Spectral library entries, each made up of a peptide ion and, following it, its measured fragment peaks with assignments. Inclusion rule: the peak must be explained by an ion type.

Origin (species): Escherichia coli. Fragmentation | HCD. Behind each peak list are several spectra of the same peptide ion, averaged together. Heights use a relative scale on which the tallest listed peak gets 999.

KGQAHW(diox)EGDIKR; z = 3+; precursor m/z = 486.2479
102.055 : 111 "imm(E)"
110.072 : 607 "imm(H)"
169.098 : 91 "b2-NH3"
175.119 : 804 "y1"
186.087 : 85 "int(GQ)"
208.653 : 196 "y3^2"
209.104 : 88 "int(AH)"
253.129 : 137 "b5-NH3^2"
257.123 : 86 "int(GQA)"
261.643 : 148 "b5^2"
294.675 : 87 "y5^2"
297.155 : 91 "b3-NH3"
350.193 : 128 "y6-H2O^2"
361.671 : 122 "b6-H2O^2"
368.192 : 138 "b4-NH3"
385.218 : 139 "b4"
394.184 : 103 "int(GQAH)"
416.298 : 378 "y3"
459.223 : 121 "y7-H2O^2"
480.242 : 191 "precursor-H2O^3"
480.575 : 204 "precursor-NH3^3"
505.252 : 126 "b5-NH3"
522.278 : 225 "b5"
527.758 : 88 "y8-H2O^2"
531.324 : 92 "y4"
588.345 : 532 "y5"
655.820 : 290 "y11-H2O^2"
656.312 : 183 "y11-NH3^2"
699.377 : 122 "y6-H2O"
700.368 : 101 "y6-NH3"
717.390 : 999 "y6"
917.449 : 284 "y7-H2O"
Certainty: 99%